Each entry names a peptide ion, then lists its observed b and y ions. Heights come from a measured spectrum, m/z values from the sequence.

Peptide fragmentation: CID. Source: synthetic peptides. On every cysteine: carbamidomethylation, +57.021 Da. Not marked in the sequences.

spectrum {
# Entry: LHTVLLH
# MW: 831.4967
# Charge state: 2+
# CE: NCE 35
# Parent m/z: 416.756
idx  m/e  Int.  ion
1  156.077  42  y1
2  251.150  91  b2
3  269.161  7  y2
4  282.679  2  b5++
5  291.684  2  y5++
6  352.198  10  b3
7  360.214  54  y6++
8  382.245  7  y3
9  451.266  2  b4
10  481.313  12  y4
11  564.350  11  b5
12  582.361  100  y5
13  677.434  20  b6
14  719.420  2  y6
}

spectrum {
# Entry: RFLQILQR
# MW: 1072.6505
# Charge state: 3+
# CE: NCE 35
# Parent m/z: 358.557
idx  m/e  Int.  ion
1  175.119  10  y1
2  208.634  27  y3++
3  265.176  15  y4++
4  273.163  46  b4++
5  303.178  51  y2
6  304.177  15  b2
7  329.206  32  y5++
8  385.748  11  y6++
9  386.247  39  b6++
10  416.262  100  y3
11  417.261  40  b3
12  450.277  1  b7++
13  459.282  1  y7++
14  529.346  49  y4
15  545.319  61  b4
16  658.404  26  b5
}

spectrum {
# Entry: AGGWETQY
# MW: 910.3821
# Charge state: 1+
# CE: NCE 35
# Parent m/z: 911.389
idx  m/e  Int.  ion
1  310.140  2  y2
2  372.167  7  b4
3  411.187  10  y3
4  501.209  26  b5
5  540.230  6  y4
6  602.257  32  b6
7  726.309  5  y5
8  730.315  100  b7
9  783.331  5  y6
10  840.352  1  y7
}

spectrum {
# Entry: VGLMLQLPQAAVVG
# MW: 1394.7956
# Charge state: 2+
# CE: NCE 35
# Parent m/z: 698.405
idx  m/e  Int.  ion
1  401.222  6  b4
2  514.306  12  b5
3  544.309  6  y6
4  641.362  100  y7
5  642.364  76  b6
6  754.446  53  y8
7  755.448  100  b7
8  882.504  12  y9
9  995.588  6  y10
10  1051.597  12  b10
11  1122.634  41  b11
12  1221.702  88  b12
}

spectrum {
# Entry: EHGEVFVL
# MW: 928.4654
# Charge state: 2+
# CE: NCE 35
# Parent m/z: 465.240
idx  m/e  Int.  ion
1  132.102  3  y1
2  231.170  16  y2
3  350.158  2  b6++
4  378.239  6  y3
5  399.693  100  b7++
6  453.173  1  b4
7  552.241  9  b5
8  699.310  34  b6
9  798.378  96  b7
}

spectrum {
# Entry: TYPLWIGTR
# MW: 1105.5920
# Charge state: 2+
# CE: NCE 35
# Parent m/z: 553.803
idx  m/e  Int.  ion
1  265.118  11  b2
2  333.188  3  y3
3  373.221  2  y6++
4  421.748  100  y7++
5  446.272  4  y4
6  475.255  2  b4
7  503.279  1  y8++
8  632.352  6  y5
9  661.334  3  b5
10  745.436  2  y6
11  774.419  3  b6
12  831.440  2  b7
13  842.488  50  y7
14  932.488  1  b8
}